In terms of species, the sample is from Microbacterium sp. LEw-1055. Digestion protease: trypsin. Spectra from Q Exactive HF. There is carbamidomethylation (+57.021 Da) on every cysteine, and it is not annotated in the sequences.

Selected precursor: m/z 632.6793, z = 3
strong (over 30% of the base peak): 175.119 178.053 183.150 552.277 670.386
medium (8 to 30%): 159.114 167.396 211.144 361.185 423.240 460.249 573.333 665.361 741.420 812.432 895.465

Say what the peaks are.
- a2, 159.114
- y1, 175.119
- int PL-CO, 183.150
- int PL, 211.144
- y3, 361.185
- b4, 423.240
- y4, 460.249
- b5, 552.277
- y5, 573.333
- b6, 665.361
- y6, 670.386
- y7, 741.420
- b7, 812.432
- b8-H2O, 895.465

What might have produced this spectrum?
SVVHELFTEIAPLVADR (firm)